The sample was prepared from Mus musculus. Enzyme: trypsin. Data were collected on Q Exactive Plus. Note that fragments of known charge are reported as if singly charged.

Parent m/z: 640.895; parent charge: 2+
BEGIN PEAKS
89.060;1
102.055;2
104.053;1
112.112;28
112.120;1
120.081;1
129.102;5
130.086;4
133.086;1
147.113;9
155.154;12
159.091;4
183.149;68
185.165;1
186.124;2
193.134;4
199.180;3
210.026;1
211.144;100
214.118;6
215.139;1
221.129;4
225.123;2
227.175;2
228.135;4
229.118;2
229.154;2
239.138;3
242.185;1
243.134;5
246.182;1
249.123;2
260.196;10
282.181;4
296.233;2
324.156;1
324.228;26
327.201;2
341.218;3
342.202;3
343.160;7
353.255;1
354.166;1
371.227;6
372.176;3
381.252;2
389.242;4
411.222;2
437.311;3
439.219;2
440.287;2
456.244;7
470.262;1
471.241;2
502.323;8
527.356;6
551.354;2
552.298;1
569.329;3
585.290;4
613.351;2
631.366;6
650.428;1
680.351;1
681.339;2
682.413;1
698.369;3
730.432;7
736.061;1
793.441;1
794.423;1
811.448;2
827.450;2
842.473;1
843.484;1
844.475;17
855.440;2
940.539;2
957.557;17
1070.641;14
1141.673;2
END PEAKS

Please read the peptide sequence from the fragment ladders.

Converting the precursor at m/z 640.895 (2+) to neutral mass gives 1279.775 Da.

y ladder (C-terminus first), start = water + proton (19.018):
y1 147.113: +128.095 = K
y2 260.196: +113.083 = L/I
y3 389.242: +129.046 = E
y4 502.323: +113.081 = L/I
y5 631.366: +129.043 = E
y6 730.432: +99.066 = V
y7 844.475: +114.043 = N
y8 957.557: +113.082 = L/I
y9 1070.641: +113.084 = L/I
y10 1141.673: +71.032 = A
Final y -> MH+: 139.11 = L/I with the terminal +26.02

We read the b series from the N-terminus, starting from a proton (1.007):
b2 211.144: +210.137 = a gap consistent with L/I + P
b3 324.228: +113.084 = L/I
b4 437.311: +113.083 = L/I
b5 551.354: +114.043 = N
b6 650.428: +99.074 = V

The matched sequence, (+26.02)-IALLNVELELK, has a theoretical mass of 1279.775 Da. Note that the steps do not separate L from I.

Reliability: 85%
Fragment matches: 147.11 = y1 +K | 260.20 = y2 +L | 389.24 = y3 +E | 502.32 = y4 +L | 631.37 = y5 +E | 730.43 = y6 +V | 844.48 = y7 +N | 957.56 = y8 +L | 1070.64 = y9 +L | 1141.67 = y10 +A | 211.14 = b2 +(+26.02)-IA | 324.23 = b3 +L | 437.31 = b4 +L | 551.35 = b5 +N | 650.43 = b6 +V | 129.10 = y1-H2O | 130.09 = y1-NH3 | 242.19 = y2-H2O | 371.23 = y3-H2O | 613.35 = y5-H2O | 827.45 = y7-NH3 | 940.54 = y8-NH3 | 193.13 = b2-H2O | 112.11 = a1 | 183.15 = a2 | 296.23 = a3 | 186.12 = internal NV-CO | 199.18 = internal LL-CO | 214.12 = internal NV | 215.14 = internal EL-CO | 225.12 = internal EL-H2O | 227.18 = internal LL | 228.14 = internal LN | 229.12 = internal VE | 243.13 = internal EL | 327.20 = internal LNV | 341.22 = internal LLN | 342.20 = internal VEL | 343.16 = internal NVE | 354.17 = internal ELE-H2O | 372.18 = internal ELE | 440.29 = internal LLNV | 456.24 = internal LNVE | 471.24 = internal VELE | 102.06 = imm E